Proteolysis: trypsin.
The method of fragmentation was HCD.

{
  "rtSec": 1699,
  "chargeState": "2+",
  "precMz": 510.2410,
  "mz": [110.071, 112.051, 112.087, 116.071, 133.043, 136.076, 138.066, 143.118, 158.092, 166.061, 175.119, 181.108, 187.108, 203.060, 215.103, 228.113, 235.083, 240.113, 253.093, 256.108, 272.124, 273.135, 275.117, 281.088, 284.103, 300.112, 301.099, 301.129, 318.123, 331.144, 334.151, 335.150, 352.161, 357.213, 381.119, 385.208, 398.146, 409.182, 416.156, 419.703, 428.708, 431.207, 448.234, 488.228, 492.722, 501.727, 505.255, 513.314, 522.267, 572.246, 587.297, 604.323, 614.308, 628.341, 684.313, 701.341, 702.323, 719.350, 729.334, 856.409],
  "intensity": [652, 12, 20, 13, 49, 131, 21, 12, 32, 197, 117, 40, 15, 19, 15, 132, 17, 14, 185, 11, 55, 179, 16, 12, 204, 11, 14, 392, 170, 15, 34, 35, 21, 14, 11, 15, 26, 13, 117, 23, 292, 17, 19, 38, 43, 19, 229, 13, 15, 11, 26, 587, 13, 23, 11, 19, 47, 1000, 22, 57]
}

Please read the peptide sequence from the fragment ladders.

The uncharged mass of the precursor at m/z 510.2410 (2+) is 1018.467 Da.

y series, C-terminal end first, starting from the mass of water plus a proton (19.018):
y1 175.119: +156.101 = R
y2 335.150: +160.031 = C(+57.02)
y3 448.234: +113.084 = L/I
y4 505.255: +57.021 = G
y5 604.323: +99.068 = V
y6 719.350: +115.027 = D
y7 856.409: +137.059 = H
From the last y ion to the intact peptide (MH+): 163.07 = Y

In the b series, reading runs from the N-terminus and begins at a proton (1.007):
b2 301.129: +300.122 = a gap that could be H + Y, or N + W
b3 416.156: +115.027 = D
b? 572.246: +156.090 = a gap that could be R, or G + V
Subtract the last b ion from the whole peptide (MH+, less water): 429.22 = residues left unassigned

Match = YHDVGIC(cam)R, mass (calc.) = 1018.465 Da. Telling L from I takes more than these masses.

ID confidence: high, 99%
Fragment matches:
719.350 y6
110.071 Imm-H
604.323 y5
301.129 b2
428.708 y7++
505.255 y4
253.093 internal-HD
273.135 a2
318.123 y2-NH3
136.076 Imm-Y
416.156 b3
175.119 y1
856.409 y7
272.124 internal-DVG
133.043 Imm-C(cam)
702.323 y6-NH3
488.228 y4-NH3
335.150 y2
158.092 y1-NH3
587.297 y5-NH3
398.146 b3-H2O
419.703 y7-H2O++
352.161 internal-HDV
112.087 Imm-R-NH3
701.341 y6-H2O
501.727 prec-NH3++
448.234 y3
431.207 y3-NH3
215.103 internal-DV
385.208 internal-DVGI
331.144 internal-GIC(cam)
187.108 internal-DV-CO
409.182 internal-HDVG
572.246 b5